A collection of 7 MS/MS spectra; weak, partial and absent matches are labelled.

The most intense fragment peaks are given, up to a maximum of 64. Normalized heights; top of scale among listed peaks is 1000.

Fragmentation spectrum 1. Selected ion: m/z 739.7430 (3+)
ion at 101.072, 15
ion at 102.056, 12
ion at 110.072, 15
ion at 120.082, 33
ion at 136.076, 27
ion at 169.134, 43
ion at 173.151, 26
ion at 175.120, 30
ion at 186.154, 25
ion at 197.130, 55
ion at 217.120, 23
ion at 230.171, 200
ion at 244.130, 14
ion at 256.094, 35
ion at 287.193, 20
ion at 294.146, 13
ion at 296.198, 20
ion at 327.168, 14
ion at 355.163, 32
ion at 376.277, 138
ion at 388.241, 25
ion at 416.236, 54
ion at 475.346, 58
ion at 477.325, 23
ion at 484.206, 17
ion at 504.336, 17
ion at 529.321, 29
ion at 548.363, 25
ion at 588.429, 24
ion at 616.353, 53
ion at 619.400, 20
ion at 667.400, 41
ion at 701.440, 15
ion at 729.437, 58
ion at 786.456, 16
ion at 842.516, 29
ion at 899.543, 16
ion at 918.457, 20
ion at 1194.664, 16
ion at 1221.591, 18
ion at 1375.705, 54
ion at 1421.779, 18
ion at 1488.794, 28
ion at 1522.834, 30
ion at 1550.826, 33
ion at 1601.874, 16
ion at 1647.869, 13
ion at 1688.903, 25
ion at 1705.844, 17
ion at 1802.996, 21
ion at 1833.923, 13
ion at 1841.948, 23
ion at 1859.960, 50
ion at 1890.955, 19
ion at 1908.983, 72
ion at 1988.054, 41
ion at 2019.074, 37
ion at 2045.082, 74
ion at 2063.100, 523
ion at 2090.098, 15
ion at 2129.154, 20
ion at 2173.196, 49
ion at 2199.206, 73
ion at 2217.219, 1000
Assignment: unassigned

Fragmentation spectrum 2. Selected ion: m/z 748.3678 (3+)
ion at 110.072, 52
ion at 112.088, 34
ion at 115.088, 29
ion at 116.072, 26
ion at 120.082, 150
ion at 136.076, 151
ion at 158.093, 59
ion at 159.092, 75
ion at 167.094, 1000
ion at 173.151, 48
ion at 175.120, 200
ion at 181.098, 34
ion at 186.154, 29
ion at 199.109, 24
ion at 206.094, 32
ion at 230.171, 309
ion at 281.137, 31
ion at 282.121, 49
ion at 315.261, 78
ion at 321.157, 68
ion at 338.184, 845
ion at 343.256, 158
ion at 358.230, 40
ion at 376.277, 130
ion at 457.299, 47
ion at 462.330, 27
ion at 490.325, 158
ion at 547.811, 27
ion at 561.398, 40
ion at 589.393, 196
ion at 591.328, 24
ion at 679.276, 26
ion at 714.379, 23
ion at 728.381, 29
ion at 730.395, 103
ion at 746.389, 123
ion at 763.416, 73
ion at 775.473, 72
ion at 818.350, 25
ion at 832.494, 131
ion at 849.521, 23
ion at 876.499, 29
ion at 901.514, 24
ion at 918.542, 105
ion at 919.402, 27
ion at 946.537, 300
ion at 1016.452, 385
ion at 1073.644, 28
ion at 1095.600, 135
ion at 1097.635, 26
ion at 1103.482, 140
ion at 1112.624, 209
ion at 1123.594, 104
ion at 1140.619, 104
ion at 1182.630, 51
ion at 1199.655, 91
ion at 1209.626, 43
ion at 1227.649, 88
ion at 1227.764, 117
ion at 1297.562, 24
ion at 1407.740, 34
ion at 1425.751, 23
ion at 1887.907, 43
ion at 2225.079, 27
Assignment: [TMT6plex]-LFVWGNH[Carbamidomethyl]SPTMYADYR [probable, 90%]
Formula: C101[13C]4H148N25[15N]O27S
Protein's organism: Cupriavidus necator
Labelled peaks: 338.184 y2, 1016.452 y8, 230.171 tag ion, 946.537 b6, 1112.624 a7, 175.120 y1, 589.393 b3, 490.325 b2, 343.256 b1, 136.076 Y immonium, 120.082 F immonium, 1103.482 y9, 832.494 b5, 918.542 a6, 1123.594 b7-NH3, 1140.619 b7, 1199.655 a8, 1227.649 b8, 315.261 a1, 159.092 W immonium, 775.473 b4, 321.157 y2-NH3, 158.093 y1-NH3, 110.072 H immonium, 282.121 int. H[Carbamidomethyl]S, 1887.907 b14-H2O, 561.398 a3, 112.088 R-NH3 immonium, 1407.740 b10-H2O, 181.098 int. PT-H2O, 462.330 a2, 919.402 y7, 679.276 int. PTMYAD, 818.350 y6, 199.109 int. PT, 1297.562 y10, 1425.751 b10

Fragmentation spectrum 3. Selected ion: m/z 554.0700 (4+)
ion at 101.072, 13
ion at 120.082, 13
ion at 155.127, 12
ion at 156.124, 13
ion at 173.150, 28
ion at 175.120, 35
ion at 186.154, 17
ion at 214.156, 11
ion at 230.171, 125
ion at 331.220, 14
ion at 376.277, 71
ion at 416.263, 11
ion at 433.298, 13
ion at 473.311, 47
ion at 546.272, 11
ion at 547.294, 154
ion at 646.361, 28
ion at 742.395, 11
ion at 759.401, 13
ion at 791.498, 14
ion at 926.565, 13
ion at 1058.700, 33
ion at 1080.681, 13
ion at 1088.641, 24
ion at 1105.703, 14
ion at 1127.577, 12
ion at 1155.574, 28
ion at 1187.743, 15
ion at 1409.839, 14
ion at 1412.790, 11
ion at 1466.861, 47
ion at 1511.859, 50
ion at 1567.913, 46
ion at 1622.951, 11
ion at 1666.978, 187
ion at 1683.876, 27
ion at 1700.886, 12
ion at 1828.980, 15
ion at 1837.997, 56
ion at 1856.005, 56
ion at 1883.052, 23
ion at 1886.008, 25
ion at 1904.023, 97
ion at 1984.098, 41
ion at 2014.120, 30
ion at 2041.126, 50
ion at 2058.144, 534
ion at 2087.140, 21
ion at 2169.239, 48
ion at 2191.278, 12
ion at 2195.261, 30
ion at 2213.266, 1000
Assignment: [TMT6plex]-TTDVTGSIELPK[TMT6plex]DK[TMT6plex], carrying a sodium ion in place of a proton (+21.982 Da) at an undetermined site [probable, 90%]
Protein's organism: Cupriavidus necator
Labelled peaks: 2213.266 precursor, 1666.978 y11, 547.294 b3, 230.171 tag ion, 376.277 y1, 1837.997 b13, 1466.861 y9, 473.311 y4^2, 1567.913 y10, 1058.700 y5, 1155.574 b9, 646.361 b4, 1883.052 y13, 331.220 b1, 1409.839 y8, 1127.577 a9

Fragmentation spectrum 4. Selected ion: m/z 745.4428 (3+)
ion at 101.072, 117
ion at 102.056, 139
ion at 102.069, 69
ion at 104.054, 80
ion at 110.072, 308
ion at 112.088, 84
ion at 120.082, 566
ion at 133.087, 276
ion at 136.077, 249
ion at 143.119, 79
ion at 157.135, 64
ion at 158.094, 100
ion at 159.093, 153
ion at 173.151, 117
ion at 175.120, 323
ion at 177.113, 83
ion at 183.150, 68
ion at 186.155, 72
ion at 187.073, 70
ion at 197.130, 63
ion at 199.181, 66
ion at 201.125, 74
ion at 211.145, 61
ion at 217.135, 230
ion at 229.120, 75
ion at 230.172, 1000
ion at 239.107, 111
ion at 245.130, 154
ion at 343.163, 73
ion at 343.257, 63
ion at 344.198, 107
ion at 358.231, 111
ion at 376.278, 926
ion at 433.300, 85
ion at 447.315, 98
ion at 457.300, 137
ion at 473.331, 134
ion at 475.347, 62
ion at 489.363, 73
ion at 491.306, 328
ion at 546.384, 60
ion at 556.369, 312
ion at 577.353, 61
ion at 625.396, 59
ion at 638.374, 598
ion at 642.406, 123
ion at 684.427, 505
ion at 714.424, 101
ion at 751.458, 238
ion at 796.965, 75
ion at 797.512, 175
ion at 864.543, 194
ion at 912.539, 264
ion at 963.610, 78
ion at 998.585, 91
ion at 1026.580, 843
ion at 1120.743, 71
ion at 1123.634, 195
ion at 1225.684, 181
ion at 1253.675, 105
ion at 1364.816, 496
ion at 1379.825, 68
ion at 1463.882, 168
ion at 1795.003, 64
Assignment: [TMT6plex]-QVVQLDNPFVLLFDK[TMT6plex] picked at isotope +1 [secure, 99%]
Formula: C100[13C]8H171N21[15N]2O27
Protein's organism: Cupriavidus necator
Labelled peaks: 230.172 tag ion, 376.278 y1, 1026.580 b7, 638.374 y3, 120.082 F immonium, 684.427 b4, 491.306 y2, 556.369 b3, 912.539 b6, 751.458 y4, 217.135 int. PF-CO, 1123.634 b8, 864.543 y5, 797.512 b5, 245.130 int. PF, 457.300 b2, 101.072 Q immonium, 358.231 b1, 344.198 int. PFV, 1253.675 b9-NH3, 998.585 a7, 963.610 y6, 229.120 int. LD, 201.125 int. LD-CO, 343.163 int. LDN

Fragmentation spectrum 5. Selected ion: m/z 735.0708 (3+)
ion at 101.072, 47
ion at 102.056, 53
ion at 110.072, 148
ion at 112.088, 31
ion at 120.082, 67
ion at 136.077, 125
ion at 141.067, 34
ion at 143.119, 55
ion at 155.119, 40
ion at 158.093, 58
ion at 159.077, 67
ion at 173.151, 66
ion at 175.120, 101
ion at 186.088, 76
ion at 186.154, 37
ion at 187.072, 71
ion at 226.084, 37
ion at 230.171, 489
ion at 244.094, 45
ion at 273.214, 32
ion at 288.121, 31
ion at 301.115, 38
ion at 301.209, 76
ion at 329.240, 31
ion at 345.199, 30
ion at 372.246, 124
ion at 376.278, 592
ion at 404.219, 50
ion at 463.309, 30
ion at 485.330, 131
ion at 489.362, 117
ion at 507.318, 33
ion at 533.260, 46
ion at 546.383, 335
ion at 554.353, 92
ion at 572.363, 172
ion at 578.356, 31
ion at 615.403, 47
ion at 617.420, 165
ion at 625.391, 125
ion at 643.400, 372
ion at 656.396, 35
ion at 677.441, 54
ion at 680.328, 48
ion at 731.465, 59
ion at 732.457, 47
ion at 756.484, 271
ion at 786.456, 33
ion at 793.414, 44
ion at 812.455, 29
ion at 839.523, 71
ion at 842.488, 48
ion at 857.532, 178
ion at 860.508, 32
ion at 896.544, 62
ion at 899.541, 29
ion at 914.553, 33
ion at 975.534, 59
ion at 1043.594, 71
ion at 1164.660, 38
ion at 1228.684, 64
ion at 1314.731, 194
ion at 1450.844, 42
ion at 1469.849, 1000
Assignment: [TMT6plex]-AAISALTGENADQ[Deamidated]NAGIK[TMT6plex] [probable, 85%]; or [TMT6plex]-AAISALTGENADQN[Deamidated]AGIK[TMT6plex] [outside chance, 15%]
The doubt is over which residue is modified.
Formula: C88[13C]8H161N23[15N]2O33
Protein's organism: Cupriavidus necator
Labelled peaks under the best match: 376.278 y1, 230.171 tag ion, 643.400 b5, 546.383 y3, 756.484 b6, 857.532 b7, 572.363 b4, 617.420 y4, 485.330 b3, 625.391 b5-H2O, 372.246 b2, 489.362 y2, 554.353 b4-H2O, 301.209 b1, 186.088 int. NA, 187.072 int. GE, 839.523 b7-H2O, 1043.594 b9, 159.077 int. SA, 1228.684 b11, 896.544 b8-H2O, 975.534 y7, 731.465 y5, 158.093 int. NA-CO, 102.056 E immonium, 615.403 a5, 244.094 int. EN, 301.115 int. GEN, 226.084 int. EN-H2O, 141.067 int. SA-H2O, 914.553 b8, 860.508 y6, 273.214 a1, 288.121 int. TGE

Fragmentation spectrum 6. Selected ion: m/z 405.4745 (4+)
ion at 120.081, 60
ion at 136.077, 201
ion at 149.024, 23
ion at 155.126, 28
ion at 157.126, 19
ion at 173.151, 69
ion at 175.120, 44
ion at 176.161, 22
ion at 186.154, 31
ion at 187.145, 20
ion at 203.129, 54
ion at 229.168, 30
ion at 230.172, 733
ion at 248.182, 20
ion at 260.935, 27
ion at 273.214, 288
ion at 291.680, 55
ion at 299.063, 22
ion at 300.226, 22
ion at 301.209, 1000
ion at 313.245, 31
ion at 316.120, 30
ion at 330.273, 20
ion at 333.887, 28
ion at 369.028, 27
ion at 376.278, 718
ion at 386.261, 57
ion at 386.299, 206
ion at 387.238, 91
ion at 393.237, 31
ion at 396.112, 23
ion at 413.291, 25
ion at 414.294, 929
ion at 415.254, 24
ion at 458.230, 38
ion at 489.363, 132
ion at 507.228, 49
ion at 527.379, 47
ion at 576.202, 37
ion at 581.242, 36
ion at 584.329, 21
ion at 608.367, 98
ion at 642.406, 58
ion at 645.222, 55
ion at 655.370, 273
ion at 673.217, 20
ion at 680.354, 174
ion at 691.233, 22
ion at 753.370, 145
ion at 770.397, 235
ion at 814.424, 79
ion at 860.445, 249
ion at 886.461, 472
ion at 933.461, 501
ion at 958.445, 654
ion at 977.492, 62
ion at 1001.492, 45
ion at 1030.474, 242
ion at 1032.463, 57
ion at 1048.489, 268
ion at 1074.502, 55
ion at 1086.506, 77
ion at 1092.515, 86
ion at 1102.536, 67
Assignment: [TMT6plex]-ALIDYDATLK[TMT6plex] with a calcium ion in place of two protons (+37.947 Da); the site is not settled [probable, 90%]
Protein's organism: Cupriavidus necator
Labelled peaks: 301.209 b1, 414.294 b2, 230.172 tag ion, 376.278 y1, 958.445 b6, 273.214 a1, 386.299 a2, 136.077 Y immonium, 489.363 y2, 1092.515 y7, 814.424 y5, 977.492 y6, 642.406 b4, 1074.502 y7-H2O, 527.379 b3

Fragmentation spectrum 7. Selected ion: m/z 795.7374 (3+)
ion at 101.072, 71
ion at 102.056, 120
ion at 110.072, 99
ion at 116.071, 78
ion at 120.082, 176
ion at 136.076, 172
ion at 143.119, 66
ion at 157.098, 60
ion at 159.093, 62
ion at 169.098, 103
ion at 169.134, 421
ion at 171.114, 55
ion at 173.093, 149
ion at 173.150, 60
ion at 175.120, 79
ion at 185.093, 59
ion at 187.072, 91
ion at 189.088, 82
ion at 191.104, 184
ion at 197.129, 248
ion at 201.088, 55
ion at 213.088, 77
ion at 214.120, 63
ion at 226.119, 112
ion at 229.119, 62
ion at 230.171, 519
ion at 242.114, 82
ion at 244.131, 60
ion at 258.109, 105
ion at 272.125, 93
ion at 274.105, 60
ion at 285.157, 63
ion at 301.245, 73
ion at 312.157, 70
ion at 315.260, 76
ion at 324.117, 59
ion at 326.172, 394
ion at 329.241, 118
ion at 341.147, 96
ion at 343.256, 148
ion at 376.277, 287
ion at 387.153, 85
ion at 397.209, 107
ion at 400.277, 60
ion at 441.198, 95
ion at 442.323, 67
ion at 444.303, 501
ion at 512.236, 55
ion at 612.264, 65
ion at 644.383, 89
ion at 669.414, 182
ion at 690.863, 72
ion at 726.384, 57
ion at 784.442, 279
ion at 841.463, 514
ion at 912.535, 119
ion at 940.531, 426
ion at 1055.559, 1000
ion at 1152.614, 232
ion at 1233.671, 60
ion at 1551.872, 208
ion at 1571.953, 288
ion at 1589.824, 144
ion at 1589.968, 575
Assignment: [TMT6plex]-ITPQDGVDPVEAAAAVAGESSTA [probable, 90%]
Formula: C98[13C]4H166N25[15N]O39
Labelled peaks: 1055.559 b8, 230.171 tag ion, 841.463 b6, 444.303 b2, 940.531 b7, 326.172 int. PVE, 784.442 b5, 1152.614 b9, 191.104 y2, 669.414 b4, 173.093 y2-H2O, 343.256 b1, 102.056 E immonium, 912.535 a7, 397.209 int. PVEA, 258.109 int. AGE, 341.147 int. PQD, 441.198 int. DPVE, 272.125 int. DGV, 387.153 int. DGVD, 315.260 a1, 101.072 Q immonium, 312.157 int. VDP, 612.264 int. PQDGVD, 214.120 int. AAA, 285.157 int. AAAA, 1233.671 b10-H2O, 274.105 int. GES

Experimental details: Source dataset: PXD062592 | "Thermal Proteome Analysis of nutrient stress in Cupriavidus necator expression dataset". The sample is from Cupriavidus necator H16. Cells lysed in urea or heated over a 30–100 °C gradient then lysed; tryptic digestion, TMT-10plex labelling for thermal profiling; nano-LC C18, 300 min gradient; Q Exactive positive mode, top-12 DDA HCD; MaxQuant search. Proteolysis: trypsin. Which instrument? Q Exactive. These are deconvoluted peaks, so an ion of higher charge, the precursor included, can appear at its 1+ m/z.